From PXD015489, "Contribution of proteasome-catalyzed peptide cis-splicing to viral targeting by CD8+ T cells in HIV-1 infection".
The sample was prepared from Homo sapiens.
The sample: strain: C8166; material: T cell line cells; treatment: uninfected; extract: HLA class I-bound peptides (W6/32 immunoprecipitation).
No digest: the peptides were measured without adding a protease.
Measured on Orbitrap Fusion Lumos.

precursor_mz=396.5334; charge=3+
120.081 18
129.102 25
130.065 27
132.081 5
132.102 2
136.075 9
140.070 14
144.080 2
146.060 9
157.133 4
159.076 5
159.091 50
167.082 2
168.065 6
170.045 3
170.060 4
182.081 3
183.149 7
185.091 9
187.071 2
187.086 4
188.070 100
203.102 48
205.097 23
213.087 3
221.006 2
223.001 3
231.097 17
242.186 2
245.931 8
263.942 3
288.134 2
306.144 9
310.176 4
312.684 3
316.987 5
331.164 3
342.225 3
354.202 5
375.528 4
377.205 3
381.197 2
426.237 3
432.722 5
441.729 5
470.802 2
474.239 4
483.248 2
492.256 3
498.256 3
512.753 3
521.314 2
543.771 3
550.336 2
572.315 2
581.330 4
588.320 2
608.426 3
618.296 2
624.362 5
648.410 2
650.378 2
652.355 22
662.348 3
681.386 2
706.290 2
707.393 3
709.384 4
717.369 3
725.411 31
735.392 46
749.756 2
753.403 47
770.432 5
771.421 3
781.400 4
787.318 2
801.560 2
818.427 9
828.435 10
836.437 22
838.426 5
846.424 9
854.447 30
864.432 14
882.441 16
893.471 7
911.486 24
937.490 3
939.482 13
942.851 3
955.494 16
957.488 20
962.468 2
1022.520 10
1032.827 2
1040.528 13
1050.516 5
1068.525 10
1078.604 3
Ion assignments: 205.097 -> y1+, 306.144 -> y2+, 957.488 -> y7+, 543.771 -> y8++, 231.097 -> b2+, 572.315 -> b5+, 882.441 -> b7+, 441.729 -> b7++, 492.256 -> b8++, 187.086 -> y1-H2O+, 288.134 -> y2-H2O+, 939.482 -> y7-H2O+, 1068.525 -> y8-H2O+, 213.087 -> b2-H2O+, 717.369 -> b6-H2O+, 864.432 -> b7-H2O+, 432.722 -> b7-H2O++, 483.248 -> b8-H2O++, 203.102 -> a2+, 854.447 -> a7+, 342.225 -> int(GKR), 120.081 -> imm(F), 136.075 -> imm(Y), 159.091 -> imm(W)
What it could be:
- TEGKRYFTW | very strong
Modifications: none
Molecular formula: C56H78N14O15
Intensity explained: 33%
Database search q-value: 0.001
From protein: Neutral alpha-glucosidase C (GANC, Q8TET4)
Location: 402-410
Protein's organism: Homo sapiens
Observed mass: 1186.578 Da
Residues the ladder does not order: G3-R5, Y6-F7